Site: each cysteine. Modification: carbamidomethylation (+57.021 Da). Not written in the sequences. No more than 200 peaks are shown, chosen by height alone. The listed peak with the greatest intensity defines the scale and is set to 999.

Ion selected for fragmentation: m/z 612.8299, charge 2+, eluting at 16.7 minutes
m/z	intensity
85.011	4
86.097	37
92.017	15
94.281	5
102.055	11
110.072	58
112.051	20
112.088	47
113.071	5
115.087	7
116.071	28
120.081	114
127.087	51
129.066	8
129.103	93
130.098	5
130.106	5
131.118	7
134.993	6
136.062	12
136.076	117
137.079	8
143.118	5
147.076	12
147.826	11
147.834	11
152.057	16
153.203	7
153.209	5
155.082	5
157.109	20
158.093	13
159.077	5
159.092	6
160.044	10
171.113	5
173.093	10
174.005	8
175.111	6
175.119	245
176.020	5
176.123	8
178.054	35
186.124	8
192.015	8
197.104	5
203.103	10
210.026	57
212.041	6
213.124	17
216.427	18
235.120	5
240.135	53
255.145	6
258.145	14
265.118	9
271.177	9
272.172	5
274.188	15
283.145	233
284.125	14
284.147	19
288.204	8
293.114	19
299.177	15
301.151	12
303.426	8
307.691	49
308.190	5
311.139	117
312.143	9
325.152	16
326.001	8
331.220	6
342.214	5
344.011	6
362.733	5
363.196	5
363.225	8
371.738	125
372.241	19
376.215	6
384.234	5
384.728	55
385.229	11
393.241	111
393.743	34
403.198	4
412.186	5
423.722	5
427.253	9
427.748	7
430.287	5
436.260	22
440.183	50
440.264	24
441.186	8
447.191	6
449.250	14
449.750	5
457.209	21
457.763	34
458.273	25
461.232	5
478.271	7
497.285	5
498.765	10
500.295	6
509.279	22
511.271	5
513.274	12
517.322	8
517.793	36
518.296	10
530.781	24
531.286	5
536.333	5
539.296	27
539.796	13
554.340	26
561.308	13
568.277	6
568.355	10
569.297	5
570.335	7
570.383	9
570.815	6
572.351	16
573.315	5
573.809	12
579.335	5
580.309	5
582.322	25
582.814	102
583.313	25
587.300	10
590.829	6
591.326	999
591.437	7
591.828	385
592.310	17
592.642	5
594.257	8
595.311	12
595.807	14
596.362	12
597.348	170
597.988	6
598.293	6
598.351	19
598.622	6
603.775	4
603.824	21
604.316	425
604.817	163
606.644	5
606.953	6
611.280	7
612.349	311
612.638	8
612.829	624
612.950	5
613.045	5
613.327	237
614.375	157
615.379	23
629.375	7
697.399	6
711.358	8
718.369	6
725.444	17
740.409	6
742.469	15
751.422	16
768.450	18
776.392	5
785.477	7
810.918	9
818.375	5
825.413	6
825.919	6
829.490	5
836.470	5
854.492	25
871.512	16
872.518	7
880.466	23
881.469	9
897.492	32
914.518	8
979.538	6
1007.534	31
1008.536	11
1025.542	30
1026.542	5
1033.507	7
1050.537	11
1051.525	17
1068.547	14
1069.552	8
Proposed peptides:
1) FYEK[Carbamyl]PSVRR | 0.85
Mods: carbamylation on K4
Elemental formula: C55H85N17O15
Calculated monoisotopic mass: 1223.6411 Da
Error: +3.4 ppm
Matched intensity: 46%
Bond coverage: 8 of 8
From protein: Small ribosomal subunit protein bS21 (rpsU, A0A0S4KTV7)
Species: Candidatus Nitrospira
Precursor neutral mass: 1223.645 Da
Order not fixed by the main ion series: none
Ions assigned: imm E = 102.055; imm R-NH3 = 112.088; imm F = 120.081; imm Y = 136.076; imm Y isotope = 137.079; y1-H2O = 157.109; y1-NH3 = 158.093; y1 = 175.119; y1 isotope = 176.123; internal-YE-CO = 265.118; a2 = 283.145; a2 isotope = 284.147; internal-YE = 293.114; y5-NH3²⁺ = 299.177; internal-EK[Carbamyl] = 301.151; y5²⁺ = 307.691; y5²⁺ isotope = 308.190; b2 = 311.139; b2 isotope = 312.143; y2 = 331.220; y6-H2O²⁺ = 384.234; y6-NH3²⁺ = 384.728; y6-NH3²⁺ isotope = 385.229; y6²⁺ = 393.241; y6²⁺ isotope = 393.743; a3 = 412.186; y3 = 430.287; b3 = 440.183; internal-PSVR = 440.264; b3 isotope = 441.186; y7-NH3²⁺ = 449.250; y7-NH3²⁺ isotope = 449.750; y7²⁺ = 457.763; y4-NH3 = 500.295; y4 = 517.322; y8-NH3²⁺ = 530.781; y8-NH3²⁺ isotope = 531.286; y8²⁺ = 539.296; y8²⁺ isotope = 539.796; b4-NH3 = 594.257; y5-H2O = 596.362; y5-NH3 = 597.348; y5-NH3 isotope = 598.351; prec-H2O²⁺ = 603.824; prec-NH3²⁺ = 604.316; prec-NH3²⁺ isotope = 604.817; prec²⁺ = 612.829; prec²⁺ isotope = 613.327; y6-NH3 = 768.450; y6 = 785.477; y7-NH3 = 897.492; y7 = 914.518; b8-NH3 = 1033.507; b8 = 1050.537

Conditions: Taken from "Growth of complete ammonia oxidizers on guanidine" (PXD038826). organism=Candidatus Nitrospira inopinata. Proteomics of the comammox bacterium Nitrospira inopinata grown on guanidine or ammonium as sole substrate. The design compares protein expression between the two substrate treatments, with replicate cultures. The peptides come from proteins digested with trypsin. MS/MS on Q Exactive HF, fragmentation by HCD.